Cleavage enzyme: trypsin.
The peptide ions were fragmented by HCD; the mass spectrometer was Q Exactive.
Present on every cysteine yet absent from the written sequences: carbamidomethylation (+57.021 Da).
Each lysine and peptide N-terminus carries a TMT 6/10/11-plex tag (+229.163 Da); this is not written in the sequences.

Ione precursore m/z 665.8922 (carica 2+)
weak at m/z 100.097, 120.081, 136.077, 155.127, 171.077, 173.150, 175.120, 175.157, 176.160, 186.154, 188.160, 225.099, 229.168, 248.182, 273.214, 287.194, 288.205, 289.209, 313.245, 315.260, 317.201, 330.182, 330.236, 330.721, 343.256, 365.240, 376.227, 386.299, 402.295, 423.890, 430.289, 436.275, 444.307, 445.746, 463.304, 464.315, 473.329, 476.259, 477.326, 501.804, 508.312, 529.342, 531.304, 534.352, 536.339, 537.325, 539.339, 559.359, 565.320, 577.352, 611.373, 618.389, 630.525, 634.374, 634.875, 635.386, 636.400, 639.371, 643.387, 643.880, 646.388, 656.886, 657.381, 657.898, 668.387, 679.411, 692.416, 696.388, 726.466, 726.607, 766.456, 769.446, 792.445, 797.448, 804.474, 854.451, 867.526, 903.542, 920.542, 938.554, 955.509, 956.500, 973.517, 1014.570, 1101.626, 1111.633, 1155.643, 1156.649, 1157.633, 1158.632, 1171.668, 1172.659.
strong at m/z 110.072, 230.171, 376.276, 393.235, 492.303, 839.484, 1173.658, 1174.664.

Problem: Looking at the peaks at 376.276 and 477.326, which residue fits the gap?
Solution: The step is 101.050; threonine (T) has residue mass 101.048 and matches it.

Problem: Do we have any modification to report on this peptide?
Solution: No modifications to list.

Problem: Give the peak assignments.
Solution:
  376.28 y(1)
  477.33 y(2)
  534.35 y(3)
  635.39 y(4)
  1014.57 y(7)
  317.20 b(1)
  696.39 b(4)
  797.45 b(5)
  854.45 b(6)
  955.51 b(7)
  289.21 a(1)
  769.45 a(5)
  656.89 parent-H2O(2+)
  657.38 parent-NH3(2+)
  110.07 H immonium
  230.17 whole tag

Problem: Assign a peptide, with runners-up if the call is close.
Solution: SHLETGTK (90%)

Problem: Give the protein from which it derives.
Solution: Transient receptor potential cation channel subfamily M member 7 (TRPM7, Q96QT4), residues 1413 to 1420.

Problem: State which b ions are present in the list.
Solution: b1, b4, b5, b6 and b7.

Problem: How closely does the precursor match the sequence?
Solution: Calculation gives m/z 665.8902, hence an error of +3.0 ppm.

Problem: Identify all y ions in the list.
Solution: y1, y2, y3, y4 and y7.